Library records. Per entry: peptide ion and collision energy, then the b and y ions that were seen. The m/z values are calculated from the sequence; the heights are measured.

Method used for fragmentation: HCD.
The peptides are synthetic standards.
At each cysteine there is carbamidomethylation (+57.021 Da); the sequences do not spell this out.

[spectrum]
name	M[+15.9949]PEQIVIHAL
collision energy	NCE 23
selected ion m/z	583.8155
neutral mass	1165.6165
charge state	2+
|MZ|rel_int|annotation|
|---:|---:|---:|
|482.75|100|b8^2+|
|518.27|99|b9^2+|
|340.20|38|y3|
|827.43|28|b7|
|453.28|24|y4|
|665.43|20|y6|
|793.49|20|y7|
|245.10|19|b2|
|510.30|19|y9^2+|
|615.28|18|b5|
|922.54|18|y8|
|714.35|17|b6|
|374.14|15|b3|
|1019.59|12|y9|
|203.14|11|y2|
|502.20|11|b4|
|964.49|8|b8|
|132.10|6|y1|
|461.77|3|y8^2+|
|1035.53|2|b9|

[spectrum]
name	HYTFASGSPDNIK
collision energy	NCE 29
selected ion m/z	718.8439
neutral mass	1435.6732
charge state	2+
|MZ|rel_int|annotation|
|---:|---:|---:|
|301.13|100|b2|
|1136.56|42|y11|
|586.32|18|y5|
|817.41|14|y8|
|1035.51|13|y10|
|888.44|12|y9|
|1299.62|12|y12|
|402.18|11|b3|
|147.11|10|y1|
|374.24|9|y3|
|851.37|9|b8|
|730.37|8|y7|
|620.28|7|b5|
|1177.49|6|b11|
|260.20|5|y2|
|549.25|4|b4|
|673.35|4|y6|
|1063.45|4|b10|
|707.31|3|b6|
|1290.57|3|b12|
|645.79|2|b12^2+|
|764.34|2|b7|
|532.23|1|b10^2+|

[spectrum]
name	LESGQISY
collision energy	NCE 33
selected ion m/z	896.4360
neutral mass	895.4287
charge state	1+
|MZ|rel_int|annotation|
|---:|---:|---:|
|515.25|100|b5|
|243.13|90|b2|
|330.17|37|b3|
|269.11|28|y2|
|628.33|25|b6|
|387.19|12|b4|
|382.20|10|y3|
|182.08|9|y1|
|715.36|7|b7|
|510.26|4|y4|

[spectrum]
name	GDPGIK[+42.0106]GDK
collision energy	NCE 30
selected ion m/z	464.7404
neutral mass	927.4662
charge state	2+
|MZ|rel_int|annotation|
|---:|---:|---:|
|378.72|100|y7^2+|
|659.37|18|y6|
|756.43|11|y7|
|489.27|7|y4|
|173.06|4|b2|
|602.35|4|y5|
|147.11|2|y1|

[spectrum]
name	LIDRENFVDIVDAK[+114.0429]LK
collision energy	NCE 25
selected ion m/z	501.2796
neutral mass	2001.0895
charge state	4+
|MZ|rel_int|annotation|
|---:|---:|---:|
|688.40|100|y5|
|551.78|68|b9^2+|
|1102.55|34|b9|
|573.37|21|y4|
|787.47|18|y6|
|502.33|13|y3|
|608.32|11|b10^2+|
|888.46|11|b7|
|260.20|9|y2|
|444.73|8|b7^2+|
|227.18|7|b2|
|394.24|7|y6^2+|
|344.70|5|y5^2+|
|494.27|5|b8^2+|
|630.34|5|y15^3+|
|741.39|5|b6|
|1015.58|5|y8|
|147.11|4|y1|
|592.65|3|y14^3+|
|987.53|3|b8|
|287.19|2|y4^2+|
|450.78|2|y7^2+|
|508.29|2|y8^2+|
|900.55|2|y7|
|1215.64|2|b10|
|557.83|1|y9^2+|
|627.35|1|b5|
|657.86|1|b11^2+|
|715.37|1|b12^2+|

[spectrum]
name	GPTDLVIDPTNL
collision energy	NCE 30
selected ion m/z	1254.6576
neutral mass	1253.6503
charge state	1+
|MZ|rel_int|annotation|
|---:|---:|---:|
|444.25|100|y4|
|583.31|90|b6|
|484.24|89|b5|
|371.16|85|b4|
|811.42|41|b8|
|696.39|32|b7|
|559.27|23|y5|
|256.13|18|b3|
|246.14|10|y2|

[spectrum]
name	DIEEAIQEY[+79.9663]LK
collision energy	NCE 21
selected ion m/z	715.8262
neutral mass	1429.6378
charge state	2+
|MZ|rel_int|annotation|
|---:|---:|---:|
|601.77|100|y9^2+|
|558.24|78|b5|
|944.45|75|y7|
|873.41|73|y6|
|760.33|66|y5|
|229.12|55|b2|
|671.32|54|b6|
|1073.49|52|y8|
|1202.53|47|y9|
|632.27|46|y4|
|487.20|42|b4|
|358.16|38|b3|
|503.23|20|y3|
|260.20|13|y2|
|799.38|12|b7|
|147.11|11|y1|
|928.43|8|b8|
|1171.46|8|b9|
|537.25|5|y8^2+|
|1284.54|5|b10|
|658.31|4|y10^2+|
|472.73|3|y7^2+|
|437.21|2|y6^2+|

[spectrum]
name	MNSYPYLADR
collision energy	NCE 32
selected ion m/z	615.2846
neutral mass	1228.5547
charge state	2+
|MZ|rel_int|annotation|
|---:|---:|---:|
|734.38|100|y6|
|246.09|28|b2|
|984.48|27|y8|
|333.12|20|b3|
|175.12|17|y1|
|897.45|13|y7|
|367.70|10|y6^2+|
|637.33|9|y5|
|1098.52|8|y9|
|474.27|6|y4|
|361.18|5|y3|
|290.15|2|y2|
|449.23|2|y7^2+|

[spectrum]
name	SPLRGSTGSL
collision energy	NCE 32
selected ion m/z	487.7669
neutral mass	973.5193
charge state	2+
|MZ|rel_int|annotation|
|---:|---:|---:|
|756.40|100|b8|
|843.43|87|b9|
|132.10|79|y1|
|219.13|55|y2|
|699.38|26|b7|
|790.44|25|y8|
|598.33|18|b6|
|454.28|14|b4|
|677.36|13|y7|
|185.09|11|b2|
|378.70|11|b8^2+|
|444.25|10|y9^2+|
|511.30|7|b5|
|887.49|6|y9|
|422.22|5|b9^2+|
|276.16|3|y3|
|377.20|3|y4|
|298.18|2|b3|
|350.19|2|b7^2+|
|299.67|1|b6^2+|

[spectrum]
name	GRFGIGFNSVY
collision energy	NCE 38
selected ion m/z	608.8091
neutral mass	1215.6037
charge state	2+
|MZ|rel_int|annotation|
|---:|---:|---:|
|735.39|100|b7|
|936.47|97|b9|
|588.33|94|b6|
|182.08|88|y1|
|849.44|75|b8|
|531.30|55|b5|
|468.74|22|b9^2+|
|281.15|17|y2|
|214.13|15|b2|
|418.22|15|b4|
|1035.54|12|b10|
|368.20|6|b7^2+|
|361.20|5|b3|

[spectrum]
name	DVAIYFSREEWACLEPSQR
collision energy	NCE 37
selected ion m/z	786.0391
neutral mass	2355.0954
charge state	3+
|MZ|rel_int|annotation|
|---:|---:|---:|
|487.26|100|y4|
|979.45|83|y15^2+|
|215.10|74|b2|
|286.14|56|b3|
|175.12|40|y1|
|897.92|35|y14^2+|
|889.42|31|y7|
|616.30|24|y5|
|960.46|24|y8|
|729.39|22|y6|
|1035.99|22|y16^2+|
|1071.51|19|y17^2+|
|1146.54|16|y9|
|1210.57|14|b10|
|399.22|9|b4|
|638.29|7|y10^2+|
|824.38|7|y13^2+|

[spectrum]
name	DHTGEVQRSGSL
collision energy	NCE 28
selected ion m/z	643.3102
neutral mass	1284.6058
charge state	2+
|MZ|rel_int|annotation|
|---:|---:|---:|
|253.09|100|b2|
|1033.53|53|y10|
|932.48|42|y9|
|354.14|26|b3|
|585.80|22|y11^2+|
|577.76|16|b11^2+|
|647.35|13|y6|
|746.42|13|y7|
|540.20|10|b5|
|519.29|7|y5|
|639.27|6|b6|
|875.46|6|y8|
|534.25|5|b10^2+|
|462.22|4|b8^2+|
|411.16|3|b4|
|505.74|3|b9^2+|
|767.33|3|b7|
|110.07|2|Imm-H|
|219.13|2|y2|
|517.27|1|y10^2+|
|923.43|1|b8|